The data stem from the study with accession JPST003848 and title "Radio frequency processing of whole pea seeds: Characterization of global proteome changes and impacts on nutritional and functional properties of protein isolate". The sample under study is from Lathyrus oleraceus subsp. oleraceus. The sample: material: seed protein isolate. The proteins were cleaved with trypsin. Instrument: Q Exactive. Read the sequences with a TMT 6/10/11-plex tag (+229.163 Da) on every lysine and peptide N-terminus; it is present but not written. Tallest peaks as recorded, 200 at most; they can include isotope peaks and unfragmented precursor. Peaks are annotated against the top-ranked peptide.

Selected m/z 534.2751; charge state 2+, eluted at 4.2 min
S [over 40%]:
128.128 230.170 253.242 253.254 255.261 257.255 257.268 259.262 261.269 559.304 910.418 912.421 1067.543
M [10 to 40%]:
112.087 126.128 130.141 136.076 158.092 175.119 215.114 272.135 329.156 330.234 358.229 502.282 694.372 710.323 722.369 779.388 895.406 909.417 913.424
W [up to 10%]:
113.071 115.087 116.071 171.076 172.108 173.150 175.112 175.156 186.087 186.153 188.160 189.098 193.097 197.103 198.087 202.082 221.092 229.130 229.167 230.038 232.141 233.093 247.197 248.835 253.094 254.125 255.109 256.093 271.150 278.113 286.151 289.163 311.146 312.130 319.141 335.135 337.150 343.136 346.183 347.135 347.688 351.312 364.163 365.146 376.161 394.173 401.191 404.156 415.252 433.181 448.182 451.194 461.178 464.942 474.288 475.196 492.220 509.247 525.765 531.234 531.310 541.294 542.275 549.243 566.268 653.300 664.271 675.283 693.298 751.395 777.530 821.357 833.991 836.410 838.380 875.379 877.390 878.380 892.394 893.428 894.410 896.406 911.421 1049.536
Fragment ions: R-NH3 immonium 112.087, reporter 126.128, reporter 128.128, reporter 130.141, Y immonium 136.076, y1-NH3 158.092, y1 175.119, GSG internal 202.082, y2-NH3 215.114, tag ion 230.170, y2 232.141, y3-H2O 271.150, y3-NH3 272.135, GYG internal 278.113, y3 289.163, y4-NH3 329.156, a1 330.234, GYGG internal 335.135, y4 346.183, b1 358.229, GSGY internal 365.146, b2 415.252, a3 474.288, y5-NH3 492.220, b3 502.282, y5 509.247, parent-NH3++ 525.765, a4 531.310, b4-H2O 541.294, b4-NH3 542.275, y6-NH3 549.243, b4 559.304, y6 566.268, y7 653.300, y8-NH3 693.298, a5 694.372, y8 710.323, b5 722.369, a6 751.395, b6 779.388, b7 836.410, b8 893.428, parent 1067.543
Putative peptide: QGSGYGGGR, confident
Modifications: only the fixed ones | Intensity explained: 49% | Bond coverage: 8 of 8 | From protein: Uncharacterized protein (KIW84_011824, A0A9D5BFW8) | Protein positions: 131-139 | Protein's organism: Pisum sativum | Measured neutral mass: 1066.536 Da